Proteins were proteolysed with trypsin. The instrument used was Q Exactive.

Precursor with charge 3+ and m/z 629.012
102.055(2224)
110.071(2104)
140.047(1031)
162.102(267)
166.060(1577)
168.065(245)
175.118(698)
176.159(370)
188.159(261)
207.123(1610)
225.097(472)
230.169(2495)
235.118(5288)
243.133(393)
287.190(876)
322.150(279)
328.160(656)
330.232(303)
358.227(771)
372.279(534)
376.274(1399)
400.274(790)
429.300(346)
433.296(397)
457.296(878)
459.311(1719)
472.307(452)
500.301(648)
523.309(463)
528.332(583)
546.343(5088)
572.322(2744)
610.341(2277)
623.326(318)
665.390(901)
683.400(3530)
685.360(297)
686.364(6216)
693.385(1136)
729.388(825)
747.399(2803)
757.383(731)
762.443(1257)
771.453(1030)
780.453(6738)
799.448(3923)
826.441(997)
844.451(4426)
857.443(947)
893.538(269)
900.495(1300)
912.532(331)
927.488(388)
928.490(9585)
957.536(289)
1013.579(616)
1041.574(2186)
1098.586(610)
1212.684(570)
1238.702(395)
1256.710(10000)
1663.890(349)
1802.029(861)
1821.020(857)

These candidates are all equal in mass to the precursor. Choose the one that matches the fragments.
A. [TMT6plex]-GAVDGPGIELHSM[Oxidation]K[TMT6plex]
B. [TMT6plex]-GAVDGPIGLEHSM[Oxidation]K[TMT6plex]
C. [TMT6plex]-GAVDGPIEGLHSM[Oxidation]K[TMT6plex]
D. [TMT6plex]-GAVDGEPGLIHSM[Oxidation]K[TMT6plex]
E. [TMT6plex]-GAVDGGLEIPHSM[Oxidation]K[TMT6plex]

E, namely [TMT6plex]-GAVDGGLEIPHSM[Oxidation]K[TMT6plex]. For the b and y ions, the match counts are 9 for A, 9 for B, 9 for C, 9 for D and 14 for E.

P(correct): 99%
Peak labels:
mz,ion
376.27,y(1)
523.31,y(2)
610.34,y(3)
747.40,y(4)
844.45,y(5)
957.54,y(6)
287.19,b(1)
358.23,b(2)
457.30,b(3)
572.32,b(4)
686.36,b(6)
799.45,b(7)
928.49,b(8)
1041.57,b(9)
459.31,y(2)-CH4SO
546.34,y(3)-CH4SO
683.40,y(4)-CH4SO
729.39,y(4)-H2O
780.45,y(5)-CH4SO
826.44,y(5)-H2O
893.54,y(6)-CH4SO
330.23,a(2)
429.30,a(3)
771.45,a(7)
900.50,a(8)
1013.58,a(9)
207.12,internal PH-CO
225.10,internal HS
235.12,internal PH
243.13,internal LE
322.15,internal PHS
102.06,E immonium
110.07,H immonium
230.17,cleaved tag